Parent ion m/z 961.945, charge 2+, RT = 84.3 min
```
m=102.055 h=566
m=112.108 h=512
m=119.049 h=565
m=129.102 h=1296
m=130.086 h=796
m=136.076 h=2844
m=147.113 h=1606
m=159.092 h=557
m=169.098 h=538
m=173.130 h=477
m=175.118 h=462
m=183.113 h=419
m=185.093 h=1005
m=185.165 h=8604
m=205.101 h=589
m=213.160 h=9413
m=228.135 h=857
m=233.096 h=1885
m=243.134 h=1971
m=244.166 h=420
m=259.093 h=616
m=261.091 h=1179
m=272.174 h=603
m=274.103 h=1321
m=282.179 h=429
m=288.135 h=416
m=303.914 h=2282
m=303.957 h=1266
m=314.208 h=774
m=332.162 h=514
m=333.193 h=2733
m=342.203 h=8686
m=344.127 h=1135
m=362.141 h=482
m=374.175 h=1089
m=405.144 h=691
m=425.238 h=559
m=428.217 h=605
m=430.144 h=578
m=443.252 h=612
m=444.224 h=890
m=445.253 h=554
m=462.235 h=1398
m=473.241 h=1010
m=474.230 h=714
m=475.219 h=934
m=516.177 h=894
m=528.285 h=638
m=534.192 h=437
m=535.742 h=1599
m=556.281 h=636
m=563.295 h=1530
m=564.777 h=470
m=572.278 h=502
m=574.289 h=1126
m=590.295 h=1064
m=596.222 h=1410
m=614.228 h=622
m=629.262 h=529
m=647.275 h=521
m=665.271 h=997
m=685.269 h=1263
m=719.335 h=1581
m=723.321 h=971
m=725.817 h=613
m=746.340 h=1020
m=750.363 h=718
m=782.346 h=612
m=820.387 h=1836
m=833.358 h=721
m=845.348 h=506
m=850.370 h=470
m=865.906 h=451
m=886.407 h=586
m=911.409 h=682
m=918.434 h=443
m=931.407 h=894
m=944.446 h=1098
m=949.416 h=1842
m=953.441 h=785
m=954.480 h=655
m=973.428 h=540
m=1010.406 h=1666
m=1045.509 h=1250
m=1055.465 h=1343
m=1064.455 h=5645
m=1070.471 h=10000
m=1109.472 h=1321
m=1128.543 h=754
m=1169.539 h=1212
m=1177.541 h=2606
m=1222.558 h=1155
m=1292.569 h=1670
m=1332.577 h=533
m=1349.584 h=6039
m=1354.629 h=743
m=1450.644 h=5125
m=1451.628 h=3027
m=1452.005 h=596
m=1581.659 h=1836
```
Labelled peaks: 147.113 y1, 333.193 y2, 462.235 y3, 590.295 y4, 719.335 y5, 820.387 y6, 949.416 y7, 1064.455 y8, 1177.541 y9, 1292.569 y10, 1349.584 y11, 1450.644 y12, 725.817 y12²⁺, 1581.659 y13, 213.160 b2, 342.203 b3, 473.241 b4, 574.289 b5, 746.340 b7, 129.102 y1-H2O, 130.086 y1-NH3, 444.224 y3-H2O, 572.278 y4-H2O, 931.407 y7-H2O, 1332.577 y11-NH3, 782.346 y13-H2O²⁺, 556.281 b5-H2O, 185.165 a2, 314.208 a3, 953.441 prec-NH3²⁺, 205.101 int. MT-CO, 233.096 int. MT, 243.134 int. LE, 261.091 int. EM, 274.103 int. TGD, 344.127 int. EMT-H2O, 362.141 int. EMT, 374.175 int. LEM, 405.144 int. MTGD, 475.219 int. LEMT, 102.055 imm. E, 159.092 imm. W
Assignment: VLEMTGDIDETEQEWK [high]
Molecular formula: C82H127N19O32S; Calculated mass: 1921.8615 Da; Explained intensity: 59%; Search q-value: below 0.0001; Source protein: Cholinesterase (Bche, Q03311); Location: 558-573; Precursor neutral mass: 1921.875 Da

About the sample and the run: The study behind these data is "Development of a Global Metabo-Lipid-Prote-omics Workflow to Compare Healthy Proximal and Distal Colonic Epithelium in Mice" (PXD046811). Material from Mus musculus was analysed. MTBE/MeOH/NH4Cl extraction; protein pellet lysed in urea, reduced, alkylated, trypsin digested, C18 desalted; nanoLC Q Exactive HF-X, DDA, positive mode. Conditions of this sample: genotype: wild type; health: healthy. Proteins were digested with trypsin. The spectra come from Q Exactive HF-X, and fragmentation was by HCD.